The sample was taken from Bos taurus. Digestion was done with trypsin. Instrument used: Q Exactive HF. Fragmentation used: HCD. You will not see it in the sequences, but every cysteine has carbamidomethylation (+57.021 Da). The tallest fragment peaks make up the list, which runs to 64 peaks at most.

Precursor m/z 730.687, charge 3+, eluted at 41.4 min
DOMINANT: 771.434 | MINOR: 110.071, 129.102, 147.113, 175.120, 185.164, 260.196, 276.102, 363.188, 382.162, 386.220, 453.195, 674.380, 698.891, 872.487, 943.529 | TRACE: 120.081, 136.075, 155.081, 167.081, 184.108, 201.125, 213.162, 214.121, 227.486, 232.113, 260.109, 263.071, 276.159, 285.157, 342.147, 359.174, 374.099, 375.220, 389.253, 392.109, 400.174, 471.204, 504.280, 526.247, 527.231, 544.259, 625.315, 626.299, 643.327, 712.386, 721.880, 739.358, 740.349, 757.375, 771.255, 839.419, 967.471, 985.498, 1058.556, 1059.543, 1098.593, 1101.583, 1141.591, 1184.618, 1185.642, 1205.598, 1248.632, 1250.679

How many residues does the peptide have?
Number of residues: 20.

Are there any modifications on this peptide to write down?
Yes, the peptide carries oxidation on M10.

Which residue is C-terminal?
Arginine, symbol R.

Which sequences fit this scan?
QMVGQVNVEM[Oxidation]DATPGIDLTR
Assignment confidence: firm

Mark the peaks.
- 175.120: y1 +R
- 389.253: y3 +LT
- 504.280: y4 +D
- 674.380: y6 +GI
- 771.434: y7 +P
- 386.220: y7++
- 872.487: y8 +T
- 943.529: y9 +A
- 1058.556: y10 +D
- 1205.598: y11 +M[Oxidation]
- 260.109: b2 +QM
- 359.174: b3 +V
- 544.259: b5 +GQ
- 643.327: b6 +V
- 757.375: b7 +N
- 1141.591: y11-CH4SO
- 342.147: b3-NH3
- 526.247: b5-H2O
- 527.231: b5-NH3
- 625.315: b6-H2O
- 626.299: b6-NH3
- 739.358: b7-H2O
- 740.349: b7-NH3
- 839.419: b8-NH3
- 967.471: b9-H2O
- 232.113: a2
- 155.081: internal PG
- 214.121: internal VN
- 263.071: internal M[Oxidation]D
- 285.157: internal VGQ
Likely also present: LVM[Oxidation]WRPWISEK, charge 2, m/z 730.89; its peaks: y1 147.113, b2 213.162, y2 276.159, y3 363.188, b8 1098.593, y8 1101.583, y9 1248.632